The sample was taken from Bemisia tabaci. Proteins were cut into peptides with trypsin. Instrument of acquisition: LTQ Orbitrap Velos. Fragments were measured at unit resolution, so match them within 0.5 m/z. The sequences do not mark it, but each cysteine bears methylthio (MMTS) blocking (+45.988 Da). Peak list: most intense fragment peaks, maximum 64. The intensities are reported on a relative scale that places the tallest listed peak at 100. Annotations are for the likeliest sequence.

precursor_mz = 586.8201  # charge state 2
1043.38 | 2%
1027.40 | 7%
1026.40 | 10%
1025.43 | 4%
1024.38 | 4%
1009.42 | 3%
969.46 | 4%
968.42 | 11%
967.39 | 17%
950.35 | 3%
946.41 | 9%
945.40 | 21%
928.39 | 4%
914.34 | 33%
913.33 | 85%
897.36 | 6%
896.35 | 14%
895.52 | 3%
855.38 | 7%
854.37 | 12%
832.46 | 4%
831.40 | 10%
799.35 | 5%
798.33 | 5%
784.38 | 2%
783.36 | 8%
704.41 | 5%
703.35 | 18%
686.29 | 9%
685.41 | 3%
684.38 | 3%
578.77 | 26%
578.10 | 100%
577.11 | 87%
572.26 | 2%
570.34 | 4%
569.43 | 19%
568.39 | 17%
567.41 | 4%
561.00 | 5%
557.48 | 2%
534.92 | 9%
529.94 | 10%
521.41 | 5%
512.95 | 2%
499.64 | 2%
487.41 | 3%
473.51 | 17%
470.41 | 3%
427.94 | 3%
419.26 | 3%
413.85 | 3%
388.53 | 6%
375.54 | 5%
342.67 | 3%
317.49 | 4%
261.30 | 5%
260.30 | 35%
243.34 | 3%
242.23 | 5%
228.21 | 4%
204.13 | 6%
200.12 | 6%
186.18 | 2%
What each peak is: {"260.30": "y2", "703.35": "y6", "831.40": "y7", "945.40": "y8", "473.51": "y8^2", "529.94": "y9^2", "228.21": "b2", "798.33": "b7", "913.33": "b8", "1026.40": "b9", "686.29": "y6-17", "928.39": "y8-17", "896.35": "b8-17", "1009.42": "b9-17", "200.12": "a2", "578.10": "parent-18^2", "578.77": "parent-17^2", "704.41": "y6+i", "832.46": "y7+i", "897.36": "b8-17+i", "914.34": "b8+i", "946.41": "y8+i", "1027.40": "b9+i"}
Top hit: NLNKDNVDIK
Probability correct: 0.99
Mass error: +5.1 ppm; Share of listed intensity explained: 60%; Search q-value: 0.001; Organism: Bemisia tabaci; Precursor neutral mass: 1171.626 Da